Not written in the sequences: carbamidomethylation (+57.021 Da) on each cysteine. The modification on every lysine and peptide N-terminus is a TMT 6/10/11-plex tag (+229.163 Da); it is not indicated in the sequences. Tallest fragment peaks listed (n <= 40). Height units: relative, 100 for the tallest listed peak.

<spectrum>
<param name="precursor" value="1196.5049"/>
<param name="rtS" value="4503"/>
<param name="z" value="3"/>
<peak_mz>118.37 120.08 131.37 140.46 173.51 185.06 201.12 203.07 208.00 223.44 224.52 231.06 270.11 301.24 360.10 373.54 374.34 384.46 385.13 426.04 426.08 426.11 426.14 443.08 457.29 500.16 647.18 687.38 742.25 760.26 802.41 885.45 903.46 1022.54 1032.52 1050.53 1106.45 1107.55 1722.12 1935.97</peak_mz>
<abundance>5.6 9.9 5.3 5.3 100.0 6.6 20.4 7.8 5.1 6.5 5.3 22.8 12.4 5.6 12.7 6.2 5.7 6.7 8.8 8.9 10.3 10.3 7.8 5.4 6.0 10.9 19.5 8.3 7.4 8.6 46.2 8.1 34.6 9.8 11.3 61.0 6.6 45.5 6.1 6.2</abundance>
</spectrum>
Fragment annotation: b2 = 457.29 | b4 = 687.38 | b5 = 802.41 | b6 = 903.46 | b7 = 1050.53 | b8 = 1107.55 | b6-H2O = 885.45 | b7-H2O = 1032.52 | a7 = 1022.54 | int(PGD) = 270.11 | int(DDE) = 360.10 | int(PGDD) = 385.13 | int(PGDDD) = 500.16 | Imm-F = 120.08
ID: INETDTFGPGDDDEIQFDDIGDDDEDIDDI
ID confidence: tentative, 60%
Runners-up: -

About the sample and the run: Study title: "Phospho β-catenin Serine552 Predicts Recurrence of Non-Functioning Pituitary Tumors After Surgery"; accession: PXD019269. The sample analysed here came from Homo sapiens. SDS lysis of frozen tumour tissue, pooling per subgroup, trypsin digestion, TMT 4-plex labelling, basic pH RP fractionation into 12 fractions, TiO2 phosphopeptide enrichment; nanoLC-MS/MS on Orbitrap Fusion/Velos, HCD, data-dependent. Proteolytic enzyme: trypsin. Fragmentation method: HCD.